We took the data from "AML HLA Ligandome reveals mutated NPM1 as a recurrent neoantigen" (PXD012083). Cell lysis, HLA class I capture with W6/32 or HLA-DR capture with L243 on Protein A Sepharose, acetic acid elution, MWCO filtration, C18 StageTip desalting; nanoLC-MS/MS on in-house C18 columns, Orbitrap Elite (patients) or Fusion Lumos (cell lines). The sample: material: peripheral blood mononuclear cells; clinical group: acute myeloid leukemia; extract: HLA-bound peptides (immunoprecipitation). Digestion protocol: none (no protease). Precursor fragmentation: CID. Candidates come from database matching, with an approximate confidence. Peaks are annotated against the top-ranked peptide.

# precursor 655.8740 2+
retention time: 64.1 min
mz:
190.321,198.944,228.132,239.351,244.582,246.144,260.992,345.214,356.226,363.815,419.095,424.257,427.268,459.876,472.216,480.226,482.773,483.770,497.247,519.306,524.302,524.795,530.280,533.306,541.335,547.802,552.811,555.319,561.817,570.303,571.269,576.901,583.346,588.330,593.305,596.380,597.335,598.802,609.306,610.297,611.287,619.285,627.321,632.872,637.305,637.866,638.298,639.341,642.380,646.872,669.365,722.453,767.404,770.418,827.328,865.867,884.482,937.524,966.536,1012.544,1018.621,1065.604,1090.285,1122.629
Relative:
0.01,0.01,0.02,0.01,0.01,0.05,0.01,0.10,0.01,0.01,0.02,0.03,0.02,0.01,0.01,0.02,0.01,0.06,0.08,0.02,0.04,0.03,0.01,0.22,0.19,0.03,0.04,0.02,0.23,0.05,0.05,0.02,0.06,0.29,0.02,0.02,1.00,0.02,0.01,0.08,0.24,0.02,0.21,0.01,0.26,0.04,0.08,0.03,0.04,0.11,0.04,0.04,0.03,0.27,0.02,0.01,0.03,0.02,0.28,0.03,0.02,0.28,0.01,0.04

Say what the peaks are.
[(228.13, "y3-H2O"), (246.14, "y3"), (345.21, "y4"), (424.26, "int. PVVGA"), (427.27, "b4"), (483.77, "b11^2"), (524.30, "b12-H2O^2"), (524.80, "b12-NH3^2"), (533.31, "b12^2"), (541.34, "y6"), (552.81, "b13-H2O^2"), (561.82, "b13^2"), (588.33, "b14-H2O^2"), (597.34, "b14^2"), (642.38, "y7"), (646.87, "p-H2O^2"), (669.37, "b8"), (770.42, "b9"), (884.48, "y11"), (966.54, "b11"), (1012.54, "y12"), (1065.60, "b12"), (1122.63, "b13")]

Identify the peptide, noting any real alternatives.
* KAVQGGGATPVVGAV	0.99

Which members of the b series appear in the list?
b4, b8, b9, b11, b12, b13 and b14.

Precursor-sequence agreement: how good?
By calculation the m/z is 655.8750, which means an error of -1.5 ppm.

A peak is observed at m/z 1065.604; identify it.
m/z 1065.604: b12, the first 12 residues (KAVQGGGATPVV), charge 1+.